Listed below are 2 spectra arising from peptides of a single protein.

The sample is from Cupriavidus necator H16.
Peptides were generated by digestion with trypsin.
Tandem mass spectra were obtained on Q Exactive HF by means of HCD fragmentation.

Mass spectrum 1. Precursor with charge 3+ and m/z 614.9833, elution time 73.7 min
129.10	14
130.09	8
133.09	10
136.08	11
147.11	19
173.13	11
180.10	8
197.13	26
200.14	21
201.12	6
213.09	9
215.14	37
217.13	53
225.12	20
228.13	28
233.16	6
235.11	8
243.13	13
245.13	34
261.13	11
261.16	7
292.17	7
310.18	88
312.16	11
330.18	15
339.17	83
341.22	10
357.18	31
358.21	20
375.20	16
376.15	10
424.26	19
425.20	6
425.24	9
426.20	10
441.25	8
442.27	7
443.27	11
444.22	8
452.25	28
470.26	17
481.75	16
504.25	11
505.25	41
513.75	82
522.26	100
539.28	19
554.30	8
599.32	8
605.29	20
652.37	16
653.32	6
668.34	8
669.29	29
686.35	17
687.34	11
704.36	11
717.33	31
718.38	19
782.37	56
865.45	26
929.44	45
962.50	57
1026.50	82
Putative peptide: ELNLFSLPFLM(+15.99)PDYK, 0.99
Peak assignments: 129.10 -> y1-H2O; 130.09 -> y1-NH3; 136.08 -> immonium Y; 147.11 -> y1; 173.13 -> SL-CO internal; 200.14 -> LN-CO internal; 201.12 -> SL internal; 213.09 -> PD internal; 215.14 -> a2; 217.13 -> PF-CO internal; 225.12 -> b2-H2O; 228.13 -> LN internal; 233.16 -> LF-CO internal; 235.11 -> FS internal; 243.13 -> b2; 245.13 -> PF internal; 261.13 -> LM(+15.99) internal; 261.16 -> LF internal; 292.17 -> y2-H2O; 310.18 -> y2; 339.17 -> b3-H2O; 341.22 -> LNL internal; 357.18 -> b3; 358.21 -> LPF internal; 375.20 -> NLF internal; 376.15 -> PDY internal; 425.20 -> y3; 442.27 -> a4; 452.25 -> b4-H2O; 470.26 -> b4; 481.75 -> y8-CH4SO++; 504.25 -> y4-H2O; 505.25 -> PFLM(+15.99) internal; 513.75 -> y8++; 522.26 -> y4; 599.32 -> b5-H2O; 605.29 -> y10-NH3++; 669.29 -> y5; 686.35 -> b6-H2O; 687.34 -> y11++; 704.36 -> b6; 717.33 -> PFLM(+15.99)PD internal; 782.37 -> y6; 865.45 -> y7-CH4SO; 929.44 -> y7; 962.50 -> y8-CH4SO; 1026.50 -> y8

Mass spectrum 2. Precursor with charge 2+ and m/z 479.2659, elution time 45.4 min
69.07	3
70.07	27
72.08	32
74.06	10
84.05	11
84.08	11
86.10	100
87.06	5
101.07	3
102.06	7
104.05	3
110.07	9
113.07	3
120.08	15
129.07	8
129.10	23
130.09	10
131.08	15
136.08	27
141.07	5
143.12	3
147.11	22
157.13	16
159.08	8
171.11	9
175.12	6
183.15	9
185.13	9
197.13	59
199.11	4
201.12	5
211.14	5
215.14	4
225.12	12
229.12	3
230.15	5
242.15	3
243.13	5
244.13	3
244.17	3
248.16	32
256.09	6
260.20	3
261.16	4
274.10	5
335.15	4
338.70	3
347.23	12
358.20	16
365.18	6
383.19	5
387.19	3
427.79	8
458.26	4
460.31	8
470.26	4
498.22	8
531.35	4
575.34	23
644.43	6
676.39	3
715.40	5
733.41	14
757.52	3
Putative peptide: (-17.03)-QIGTDLVTK, 0.99
Peak assignments: 72.08 -> immonium V; 74.06 -> immonium T; 84.05 -> a1; 84.08 -> immonium K-NH3; 86.10 -> immonium L/I; 101.07 -> immonium Q; 129.10 -> y1-H2O; 130.09 -> y1-NH3; 131.08 -> GT-CO internal; 141.07 -> GT-H2O internal; 143.12 -> IG-CO internal; 147.11 -> y1; 159.08 -> GT internal; 171.11 -> IG internal; 197.13 -> a2; 201.12 -> VT internal; 225.12 -> b2; 229.12 -> DL internal; 230.15 -> y2-H2O; 248.16 -> y2; 256.09 -> GTD-H2O internal; 274.10 -> GTD internal; 338.70 -> y6++; 347.23 -> y3; 358.20 -> y7-H2O++; 365.18 -> b4-H2O; 383.19 -> b4; 387.19 -> IGTD internal; 460.31 -> y4; 470.26 -> precursor-H2O++; 498.22 -> b5; 575.34 -> y5; 676.39 -> y6; 715.40 -> y7-H2O; 733.41 -> y7

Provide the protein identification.
DctP family TRAP transporter solute-binding subunit (H16_A1328, Q0KC03).

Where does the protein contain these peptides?
ELNLFSLPFLMPDYK (107-121), QIGTDLVTK (326-334).

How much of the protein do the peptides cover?
The coverage comes to 24 of 342 residues, or 7%.